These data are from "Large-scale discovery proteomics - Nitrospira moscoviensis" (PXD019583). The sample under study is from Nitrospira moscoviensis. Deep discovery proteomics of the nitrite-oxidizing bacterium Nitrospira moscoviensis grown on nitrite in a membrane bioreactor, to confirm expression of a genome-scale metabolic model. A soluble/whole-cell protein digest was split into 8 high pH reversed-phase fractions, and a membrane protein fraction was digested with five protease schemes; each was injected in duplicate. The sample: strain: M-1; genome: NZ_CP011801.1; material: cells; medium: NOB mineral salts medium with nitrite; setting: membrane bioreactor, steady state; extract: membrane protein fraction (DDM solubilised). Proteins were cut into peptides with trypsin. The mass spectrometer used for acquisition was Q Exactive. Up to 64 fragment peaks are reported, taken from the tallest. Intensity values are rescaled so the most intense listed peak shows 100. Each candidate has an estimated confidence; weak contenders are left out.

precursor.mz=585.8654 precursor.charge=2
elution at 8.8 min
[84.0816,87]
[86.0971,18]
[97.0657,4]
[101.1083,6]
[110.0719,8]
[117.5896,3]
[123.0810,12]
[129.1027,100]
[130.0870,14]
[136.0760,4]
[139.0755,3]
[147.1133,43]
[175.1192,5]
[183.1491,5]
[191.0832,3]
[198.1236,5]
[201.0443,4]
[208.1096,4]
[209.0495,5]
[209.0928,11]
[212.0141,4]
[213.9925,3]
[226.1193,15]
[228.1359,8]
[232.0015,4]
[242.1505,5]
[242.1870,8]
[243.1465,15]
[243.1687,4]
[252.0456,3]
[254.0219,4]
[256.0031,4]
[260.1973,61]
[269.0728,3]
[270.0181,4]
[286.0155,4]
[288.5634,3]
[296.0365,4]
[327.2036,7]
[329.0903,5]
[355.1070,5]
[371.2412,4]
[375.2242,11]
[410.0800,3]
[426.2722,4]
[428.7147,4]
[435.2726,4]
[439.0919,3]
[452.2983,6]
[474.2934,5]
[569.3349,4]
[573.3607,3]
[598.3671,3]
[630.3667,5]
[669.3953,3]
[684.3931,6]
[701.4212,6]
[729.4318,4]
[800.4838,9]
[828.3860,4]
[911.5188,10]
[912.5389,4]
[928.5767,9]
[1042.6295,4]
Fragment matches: 147.1133 is y1, 260.1973 is y2, 375.2242 is y3, 474.2934 is y4, 573.3607 is y5, 701.4212 is y6, 800.4838 is y7, 928.5767 is y8, 1042.6295 is y9, 243.1465 is b2, 371.2412 is b3, 598.3671 is b5, 129.1027 is y1-18, 130.0870 is y1-17, 242.1870 is y2-18, 243.1687 is y2-17, 684.3931 is y6-17, 226.1193 is b2-17, 452.2983 is b4-18, 101.1083 is a1, 327.2036 is VQV internal, 426.2722 is VQVV internal, 84.0816 is immonium K-17, 86.0971 is immonium L/I
Putative peptide: KNKVQVVDLK (prob. 0.99)
PTMs: none | Chemical formula: C52H95N15O15 | Backbone bonds with an ion: 9 of 9 | Order not fixed by the main ion series: none